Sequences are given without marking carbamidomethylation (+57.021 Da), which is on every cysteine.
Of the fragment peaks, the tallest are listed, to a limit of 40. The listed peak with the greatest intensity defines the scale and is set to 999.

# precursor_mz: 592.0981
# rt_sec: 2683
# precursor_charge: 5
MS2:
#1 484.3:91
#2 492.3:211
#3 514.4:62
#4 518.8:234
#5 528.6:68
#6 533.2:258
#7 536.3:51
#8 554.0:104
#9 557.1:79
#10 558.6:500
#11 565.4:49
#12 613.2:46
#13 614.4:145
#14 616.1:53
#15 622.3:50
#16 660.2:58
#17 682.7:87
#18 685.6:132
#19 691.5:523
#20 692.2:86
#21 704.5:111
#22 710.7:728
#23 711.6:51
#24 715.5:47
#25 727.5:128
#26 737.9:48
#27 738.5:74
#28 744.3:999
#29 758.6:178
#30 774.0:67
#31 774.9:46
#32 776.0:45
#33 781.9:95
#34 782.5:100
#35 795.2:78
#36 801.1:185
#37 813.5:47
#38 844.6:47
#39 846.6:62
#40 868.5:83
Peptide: KLLAMGITGPEGHALSHSEDVEAEATHR (confidence 0.99)
Modified residues: none
Molecular formula: C125H202N38O43S
Monoisotopic mass: 2955.4509 Da
Intensity explained: 55%
Bond coverage: 10 of 27
Protein match: Dihydropyrimidinase (DPYS, A0A8V0YK52)
Species: Gallus gallus
Precursor neutral mass: 2955.454 Da
Residues the ladder does not order: K1-M5, P10-D20, A25-R28
Peak annotations: 484.3 is y4 | 613.2 is y5 | 813.5 is y7 | 691.5 is y19^3 | 710.7 is y20^3 | 744.3 is y21^3 | 801.1 is y23^3 | 614.4 is b6 | 727.5 is b7 | 682.7 is b20^3 | 758.6 is b22^3 | 781.9 is y22^3 or y14-H2O^2 | 868.5 is b9-NH3 or y25^3

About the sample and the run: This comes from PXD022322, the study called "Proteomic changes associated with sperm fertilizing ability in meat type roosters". Origin (species): Gallus gallus. Sample details: material: spermatozoa. Enzyme used for proteolysis: trypsin. Data acquired on LTQ Orbitrap Velos. Fragment tolerance: 0.5 m/z.